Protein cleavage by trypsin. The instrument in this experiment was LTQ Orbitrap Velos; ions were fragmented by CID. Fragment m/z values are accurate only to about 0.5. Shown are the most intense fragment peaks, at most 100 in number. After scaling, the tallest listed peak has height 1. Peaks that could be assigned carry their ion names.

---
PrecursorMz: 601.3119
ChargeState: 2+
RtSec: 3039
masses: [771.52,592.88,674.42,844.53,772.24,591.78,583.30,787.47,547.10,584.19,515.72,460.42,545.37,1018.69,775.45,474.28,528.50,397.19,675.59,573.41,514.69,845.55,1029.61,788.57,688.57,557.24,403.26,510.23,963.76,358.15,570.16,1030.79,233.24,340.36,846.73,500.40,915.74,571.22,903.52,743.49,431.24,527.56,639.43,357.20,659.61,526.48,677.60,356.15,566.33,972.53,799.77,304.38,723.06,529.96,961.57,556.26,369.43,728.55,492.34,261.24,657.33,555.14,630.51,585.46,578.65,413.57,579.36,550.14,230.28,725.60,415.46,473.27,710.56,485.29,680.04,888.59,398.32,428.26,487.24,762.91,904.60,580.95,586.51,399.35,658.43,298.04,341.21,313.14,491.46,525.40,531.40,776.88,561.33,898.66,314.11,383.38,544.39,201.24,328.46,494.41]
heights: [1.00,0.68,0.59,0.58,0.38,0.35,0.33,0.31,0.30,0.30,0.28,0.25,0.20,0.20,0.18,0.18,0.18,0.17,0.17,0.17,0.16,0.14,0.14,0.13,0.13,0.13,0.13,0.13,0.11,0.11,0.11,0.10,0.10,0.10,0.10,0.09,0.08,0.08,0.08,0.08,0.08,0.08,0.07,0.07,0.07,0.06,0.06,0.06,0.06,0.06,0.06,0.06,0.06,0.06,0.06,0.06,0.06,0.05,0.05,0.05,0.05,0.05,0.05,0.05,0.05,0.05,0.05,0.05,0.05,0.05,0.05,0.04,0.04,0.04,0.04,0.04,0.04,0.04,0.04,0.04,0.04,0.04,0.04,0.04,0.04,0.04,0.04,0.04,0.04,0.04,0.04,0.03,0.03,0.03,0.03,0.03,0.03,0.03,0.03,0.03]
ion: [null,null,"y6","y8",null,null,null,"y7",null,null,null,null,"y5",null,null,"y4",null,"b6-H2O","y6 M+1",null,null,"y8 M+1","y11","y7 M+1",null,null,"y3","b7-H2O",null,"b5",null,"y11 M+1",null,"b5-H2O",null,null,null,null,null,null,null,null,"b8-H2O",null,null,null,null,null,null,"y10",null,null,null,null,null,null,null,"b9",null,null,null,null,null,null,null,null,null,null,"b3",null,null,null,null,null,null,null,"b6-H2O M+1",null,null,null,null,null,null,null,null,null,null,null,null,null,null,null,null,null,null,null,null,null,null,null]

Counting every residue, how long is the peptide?
The peptide is 13 residues long.

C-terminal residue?
R = arginine.

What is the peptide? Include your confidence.
TAGGAGIEAAVER
How sure: 99%